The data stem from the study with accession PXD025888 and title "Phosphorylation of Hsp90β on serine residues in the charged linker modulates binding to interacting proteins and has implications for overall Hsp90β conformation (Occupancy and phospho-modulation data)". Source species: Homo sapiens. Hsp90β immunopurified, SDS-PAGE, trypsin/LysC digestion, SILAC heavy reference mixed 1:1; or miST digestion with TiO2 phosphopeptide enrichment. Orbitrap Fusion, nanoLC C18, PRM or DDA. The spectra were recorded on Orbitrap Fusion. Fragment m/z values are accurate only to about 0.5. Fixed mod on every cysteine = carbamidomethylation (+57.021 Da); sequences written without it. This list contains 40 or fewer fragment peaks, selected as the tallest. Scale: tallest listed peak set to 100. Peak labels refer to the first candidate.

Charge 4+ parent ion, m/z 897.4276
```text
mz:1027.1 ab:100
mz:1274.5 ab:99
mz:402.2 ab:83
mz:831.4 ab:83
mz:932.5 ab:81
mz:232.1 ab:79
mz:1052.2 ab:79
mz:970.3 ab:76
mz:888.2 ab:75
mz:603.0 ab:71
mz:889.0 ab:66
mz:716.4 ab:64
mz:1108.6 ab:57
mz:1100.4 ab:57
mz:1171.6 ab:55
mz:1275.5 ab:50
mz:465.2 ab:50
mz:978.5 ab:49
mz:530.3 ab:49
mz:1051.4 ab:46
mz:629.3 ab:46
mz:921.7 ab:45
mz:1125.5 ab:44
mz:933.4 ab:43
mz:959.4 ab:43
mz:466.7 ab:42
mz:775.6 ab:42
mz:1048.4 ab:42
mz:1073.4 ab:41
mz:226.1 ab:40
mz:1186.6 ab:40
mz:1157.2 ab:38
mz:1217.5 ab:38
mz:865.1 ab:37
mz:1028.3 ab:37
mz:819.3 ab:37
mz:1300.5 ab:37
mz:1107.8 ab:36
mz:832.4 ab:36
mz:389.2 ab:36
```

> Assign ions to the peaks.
{"232.1": "y2", "402.2": "y4", "530.3": "y5", "629.3": "y6", "716.4": "y7", "831.4": "y8", "959.4": "y9", "1073.4": "y10", "1217.5": "y12", "1274.5": "y13", "889.0": "y17++", "465.2": "b5", "819.3": "b8", "932.5": "b9", "466.7": "b9++", "970.3": "b18++", "1027.1": "b19++", "1100.4": "b20++", "1157.2": "b21++", "921.7": "b18-H3PO4++", "832.4": "y8 iso1", "933.4": "b9 iso1", "1275.5": "y13 iso1"}

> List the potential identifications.
1) KGAHAPQELPQAKGS[Phospho]DDELFLGGSNQDSVQGLGR (prob. 98%)

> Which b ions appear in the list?
b5, b8, b9, b18, b19, b20 and b21.

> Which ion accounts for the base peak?
Identity of m/z 1027.1: b19++ - the first 19 residues (KGAHAPQELPQAKGSDDEL), charge 2+.

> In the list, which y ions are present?
y2, y4, y5, y6, y7, y8, y9, y10, y12, y13 and y17.